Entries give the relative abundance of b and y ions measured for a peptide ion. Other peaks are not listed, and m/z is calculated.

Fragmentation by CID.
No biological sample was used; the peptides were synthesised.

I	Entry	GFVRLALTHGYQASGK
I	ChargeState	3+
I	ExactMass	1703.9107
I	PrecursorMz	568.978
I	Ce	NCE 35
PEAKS
(204.134) 4.2 = y(2)
(205.097) 1.4 = b(2)
(287.179) 0.3 = b(5) 2+
(291.166) 5.4 = y(3)
(304.166) 0.6 = b(3)
(322.698) 2.0 = b(6) 2+
(327.166) 0.9 = y(6) 2+
(362.203) 5.9 = y(4)
(379.240) 1.1 = b(7) 2+
(424.206) 46.1 = y(8) 2+
(429.763) 3.8 = b(8) 2+
(460.267) 4.2 = b(4)
(474.730) 20.8 = y(9) 2+
(490.262) 8.1 = y(5)
(498.293) 31.1 = b(9) 2+
(526.804) 31.1 = b(10) 2+
(531.272) 5.7 = y(10) 2+
(573.351) 1.4 = b(5)
(608.335) 10.6 = b(11) 2+
(623.333) 3.8 = y(12) 2+
(644.388) 12.1 = b(6)
(653.325) 17.5 = y(6)
(672.365) 26.6 = b(12) 2+
(701.383) 3.8 = y(13) 2+
(707.883) 22.0 = b(13) 2+
(710.347) 100.0 = y(7)
(751.399) 21.2 = b(14) 2+
(757.472) 28.5 = b(7)
(779.910) 19.5 = b(15) 2+
(824.452) 1.4 = y(15) 2+
(847.406) 17.1 = y(8)
(858.520) 45.0 = b(8)
(948.453) 3.7 = y(9)
(995.578) 3.4 = b(9)
(1052.600) 1.0 = b(10)
(1061.537) 0.6 = y(10)
(1215.663) 1.1 = b(11)
(1343.722) 0.1 = b(12)

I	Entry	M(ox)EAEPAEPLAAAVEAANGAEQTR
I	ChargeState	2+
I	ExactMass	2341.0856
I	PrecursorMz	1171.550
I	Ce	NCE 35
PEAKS
(348.122) 2.7 = b(3)
(404.225) 3.7 = y(3)
(477.165) 14.1 = b(4)
(533.268) 6.6 = y(4)
(573.281) 0.2 = y(11) 2+
(574.218) 2.6 = b(5)
(604.305) 2.8 = y(5)
(608.799) 0.4 = y(12) 2+
(644.318) 0.6 = y(13) 2+
(645.255) 5.0 = b(6)
(661.326) 15.8 = y(6)
(679.837) 0.2 = y(14) 2+
(774.297) 28.4 = b(7)
(775.369) 38.2 = y(7)
(846.406) 27.6 = y(8)
(871.350) 0.8 = b(8)
(917.444) 29.0 = y(9)
(933.471) 47.7 = y(19) 2+
(984.434) 6.5 = b(9)
(997.993) 4.8 = y(20) 2+
(1033.511) 5.1 = y(21) 2+
(1046.486) 48.7 = y(10)
(1055.471) 15.1 = b(10)
(1126.509) 16.0 = b(11)
(1145.555) 29.1 = y(11)
(1197.546) 7.3 = b(12)
(1216.592) 34.3 = y(12)
(1287.629) 28.8 = y(13)
(1296.614) 19.6 = b(13)
(1358.666) 17.4 = y(14)
(1425.657) 12.1 = b(14)
(1471.750) 2.3 = y(15)
(1496.694) 9.8 = b(15)
(1567.731) 9.9 = b(16)
(1568.803) 100.0 = y(16)
(1681.774) 6.1 = b(17)
(1697.845) 11.4 = y(17)
(1738.795) 1.0 = b(18)
(1768.882) 1.9 = y(18)
(1809.832) 2.8 = b(19)
(1865.935) 35.3 = y(19)
(1938.875) 2.0 = b(20)
(1994.978) 1.6 = y(20)

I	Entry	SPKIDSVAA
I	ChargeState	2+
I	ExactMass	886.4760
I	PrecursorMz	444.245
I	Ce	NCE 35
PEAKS
(161.092) 19.5 = y(2)
(185.092) 5.6 = b(2)
(260.160) 1.0 = y(3)
(271.153) 1.1 = b(5) 2+
(313.187) 1.5 = b(3)
(347.193) 3.4 = y(4)
(352.203) 1.6 = y(7) 2+
(364.203) 16.2 = b(7) 2+
(399.721) 100.0 = b(8) 2+
(400.729) 44.2 = y(8) 2+
(426.271) 28.1 = b(4)
(462.219) 0.6 = y(5)
(541.298) 4.1 = b(5)
(575.304) 0.5 = y(6)
(628.330) 3.0 = b(6)
(703.398) 12.4 = y(7)
(727.398) 61.4 = b(7)
(798.436) 12.6 = b(8)
(800.451) 0.4 = y(8)

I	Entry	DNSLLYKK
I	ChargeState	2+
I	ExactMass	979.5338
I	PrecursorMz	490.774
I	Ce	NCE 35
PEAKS
(147.113) 3.8 = y(1)
(230.077) 12.5 = b(2)
(275.208) 5.9 = y(2)
(276.181) 1.2 = y(4) 2+
(317.109) 6.8 = b(3)
(332.723) 0.4 = y(5) 2+
(376.239) 5.3 = y(6) 2+
(417.721) 6.5 = b(7) 2+
(430.193) 12.7 = b(4)
(433.261) 100.0 = y(7) 2+
(438.271) 23.8 = y(3)
(543.277) 5.6 = b(5)
(551.355) 27.9 = y(4)
(664.439) 19.7 = y(5)
(706.341) 5.0 = b(6)
(751.471) 31.3 = y(6)
(834.436) 2.2 = b(7)
(865.514) 0.2 = y(7)

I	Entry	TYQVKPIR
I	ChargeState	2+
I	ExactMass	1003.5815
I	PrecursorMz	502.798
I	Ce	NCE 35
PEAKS
(175.119) 9.3 = y(1)
(257.179) 0.7 = y(4) 2+
(265.118) 20.1 = b(2)
(288.203) 2.1 = y(2)
(306.713) 0.4 = y(5) 2+
(359.200) 0.2 = b(6) 2+
(370.742) 35.2 = y(6) 2+
(385.256) 88.4 = y(3)
(393.177) 38.4 = b(3)
(452.274) 30.9 = y(7) 2+
(492.245) 19.5 = b(4)
(513.351) 73.8 = y(4)
(612.419) 100.0 = y(5)
(620.340) 1.2 = b(5)
(717.393) 1.1 = b(6)
(740.478) 83.0 = y(6)
(830.477) 7.0 = b(7)
(903.541) 0.6 = y(7)

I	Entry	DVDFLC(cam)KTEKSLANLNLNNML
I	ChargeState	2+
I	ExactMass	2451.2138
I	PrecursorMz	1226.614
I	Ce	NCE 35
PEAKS
(377.185) 1.1 = y(3)
(477.198) 2.1 = b(4)
(491.228) 1.8 = y(4)
(590.282) 2.6 = b(5)
(604.312) 2.7 = y(5)
(618.800) 0.5 = b(10) 2+
(662.316) 1.4 = b(11) 2+
(718.355) 6.7 = y(6)
(737.390) 7.8 = y(13) 2+
(750.313) 6.2 = b(6)
(754.377) 7.2 = b(13) 2+
(811.398) 3.9 = b(14) 2+
(831.439) 5.0 = y(7)
(867.940) 6.4 = b(15) 2+
(878.408) 4.5 = b(7)
(931.977) 11.6 = y(16) 2+
(945.482) 6.7 = y(8)
(979.455) 7.1 = b(8)
(981.504) 10.0 = b(17) 2+
(988.519) 10.1 = y(17) 2+
(1016.519) 13.2 = y(9)
(1038.525) 22.4 = b(18) 2+
(1062.053) 52.1 = y(18) 2+
(1095.547) 100.0 = b(19) 2+
(1108.498) 19.9 = b(9)
(1119.567) 23.8 = y(19) 2+
(1129.603) 13.9 = y(10)
(1161.067) 89.4 = b(20) 2+
(1169.101) 83.1 = y(20) 2+
(1216.635) 1.3 = y(11)
(1236.593) 3.7 = b(10)
(1323.625) 7.1 = b(11)
(1344.730) 7.9 = y(12)
(1436.709) 8.9 = b(12)
(1473.773) 5.9 = y(13)
(1507.746) 11.9 = b(13)
(1574.821) 8.0 = y(14)
(1621.789) 7.6 = b(14)
(1702.916) 7.5 = y(15)
(1734.873) 9.5 = b(15)
(1848.916) 5.5 = b(16)
(1862.946) 4.0 = y(16)
(1962.000) 3.0 = b(17)
(1976.030) 1.0 = y(17)

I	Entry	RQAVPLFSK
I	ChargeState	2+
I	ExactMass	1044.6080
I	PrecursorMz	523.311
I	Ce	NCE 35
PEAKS
(147.113) 0.6 = y(1)
(228.140) 1.4 = b(4) 2+
(234.145) 44.2 = y(2)
(247.652) 1.7 = y(4) 2+
(276.666) 8.8 = b(5) 2+
(285.167) 1.8 = b(2)
(296.179) 0.4 = y(5) 2+
(333.208) 1.6 = b(6) 2+
(356.204) 5.7 = b(3)
(381.213) 39.3 = y(3)
(381.231) 39.3 = y(7) 2+
(406.742) 10.6 = b(7) 2+
(445.261) 5.2 = y(8) 2+
(450.259) 8.0 = b(8) 2+
(455.272) 87.4 = b(4)
(552.325) 1.2 = b(5)
(591.350) 58.6 = y(5)
(665.409) 83.2 = b(6)
(690.419) 3.9 = y(6)
(761.456) 3.0 = y(7)
(812.478) 100.0 = b(7)
(889.514) 8.0 = y(8)
(899.510) 46.2 = b(8)

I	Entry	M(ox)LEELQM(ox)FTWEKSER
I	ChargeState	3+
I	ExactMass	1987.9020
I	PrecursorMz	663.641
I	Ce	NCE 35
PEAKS
(196.100) 0.2 = y(3) 2+
(260.148) 0.8 = y(4) 2+
(261.127) 6.4 = b(2)
(304.162) 0.3 = y(2)
(390.169) 7.8 = b(3)
(391.194) 2.7 = y(3)
(417.709) 3.4 = y(6) 2+
(468.233) 4.5 = y(7) 2+
(519.212) 5.5 = b(4)
(519.289) 5.5 = y(4)
(541.767) 3.4 = y(8) 2+
(615.285) 9.4 = y(9) 2+
(632.296) 3.5 = b(5)
(648.331) 4.1 = y(5)
(679.314) 15.6 = y(10) 2+
(735.856) 19.6 = y(11) 2+
(760.355) 2.0 = b(6)
(799.865) 0.6 = b(12) 2+
(800.377) 45.5 = y(12) 2+
(834.410) 3.3 = y(6)
(843.381) 0.7 = b(13) 2+
(864.898) 100.0 = y(13) 2+
(907.390) 1.7 = b(7)
(907.902) 1.7 = b(14) 2+
(921.441) 10.0 = y(14) 2+
(935.458) 1.0 = y(7)
(1054.458) 0.4 = b(8)
(1082.526) 1.5 = y(8)
(1155.506) 0.7 = b(9)
(1229.562) 0.6 = y(9)
(1341.585) 0.1 = b(10)
(1357.620) 0.1 = y(10)
(1470.628) 0.3 = b(11)
(1470.705) 0.3 = y(11)

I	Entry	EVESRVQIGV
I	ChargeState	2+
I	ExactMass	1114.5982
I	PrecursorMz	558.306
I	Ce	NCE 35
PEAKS
(175.108) 36.0 = y(2)
(229.118) 10.6 = b(2)
(288.192) 72.7 = y(3)
(336.214) 0.4 = y(6) 2+
(350.685) 0.2 = b(6) 2+
(358.161) 4.0 = b(3)
(379.730) 0.1 = y(7) 2+
(414.714) 9.7 = b(7) 2+
(416.250) 32.7 = y(4)
(444.251) 17.6 = y(8) 2+
(445.193) 3.4 = b(4)
(471.256) 99.9 = b(8) 2+
(493.785) 2.9 = y(9) 2+
(499.767) 84.1 = b(9) 2+
(515.319) 19.6 = y(5)
(601.294) 16.7 = b(5)
(671.420) 8.2 = y(6)
(700.362) 28.0 = b(6)
(758.452) 27.4 = y(7)
(828.421) 100.0 = b(7)
(887.495) 42.3 = y(8)
(941.505) 55.1 = b(8)
(986.563) 0.5 = y(9)
(998.527) 4.8 = b(9)

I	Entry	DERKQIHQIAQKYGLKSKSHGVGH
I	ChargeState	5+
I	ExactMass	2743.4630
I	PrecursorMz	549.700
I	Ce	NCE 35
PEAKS
(156.077) 8.3 = y(1)
(177.096) 0.2 = b(4) 3+
(185.098) 2.8 = y(4) 2+
(198.431) 1.9 = y(6) 3+
(201.093) 5.8 = b(3) 2+
(213.098) 17.1 = y(2)
(241.130) 1.7 = y(7) 3+
(245.077) 5.3 = b(2)
(253.627) 14.5 = y(5) 2+
(257.477) 2.6 = b(6) 3+
(265.140) 1.4 = b(4) 2+
(270.140) 5.6 = y(8) 3+
(297.143) 12.1 = y(6) 2+
(312.167) 7.3 = y(3)
(329.169) 3.6 = b(5) 2+
(350.533) 8.0 = y(10) 3+
(361.191) 6.8 = y(7) 2+
(369.188) 44.2 = y(4)
(369.540) 44.2 = y(11) 3+
(383.544) 7.7 = b(9) 3+
(401.178) 4.9 = b(3)
(404.707) 14.2 = y(8) 2+
(407.223) 1.9 = b(10) 3+
(423.895) 100.0 = y(12) 3+
(454.241) 73.2 = b(7) 2+
(468.754) 29.4 = y(9) 2+
(492.607) 36.9 = b(12) 3+
(506.247) 40.6 = y(5)
(509.279) 30.3 = y(14) 3+
(518.270) 54.2 = b(8) 2+
(525.296) 44.4 = y(10) 2+
(529.273) 48.9 = b(4)
(553.807) 11.5 = y(11) 2+
(570.653) 44.2 = y(16) 3+
(574.812) 18.1 = b(9) 2+
(593.279) 23.6 = y(6)
(603.664) 19.1 = b(15) 3+
(610.331) 46.5 = b(10) 2+
(613.339) 23.9 = y(17) 3+
(635.339) 64.4 = y(12) 2+
(646.362) 29.0 = b(16) 3+
(657.331) 14.2 = b(5)
(674.360) 82.3 = b(11) 2+
(675.373) 31.8 = b(17) 3+
(696.720) 25.7 = y(19) 3+
(699.386) 23.3 = y(13) 2+
(721.374) 11.5 = y(7)
(738.408) 77.4 = b(12) 2+
(739.406) 14.9 = y(20) 3+
(747.082) 19.0 = b(19) 3+
(763.415) 4.9 = y(14) 2+
(770.416) 14.7 = b(6)
(782.105) 5.0 = y(21) 3+
(792.768) 3.8 = b(20) 3+
(798.934) 8.7 = y(15) 2+
(808.406) 19.4 = y(8)
(811.775) 7.4 = b(21) 3+
(819.939) 2.8 = b(13) 2+
(834.138) 3.0 = y(22) 3+
(848.450) 5.3 = b(14) 2+
(855.476) 12.5 = y(16) 2+
(904.992) 1.8 = b(15) 2+
(907.474) 8.0 = b(7)
(919.505) 3.4 = y(17) 2+
(936.501) 3.1 = y(9)
(969.039) 2.9 = b(16) 2+
(1012.555) 2.3 = b(17) 2+
(1035.533) 1.8 = b(8)
(1044.577) 0.2 = y(19) 2+
(1106.607) 0.7 = y(11)
(1108.606) 0.4 = y(20) 2+
(1120.119) 0.3 = b(19) 2+
(1148.617) 1.8 = b(9)
(1219.654) 1.4 = b(10)
(1347.713) 0.3 = b(11)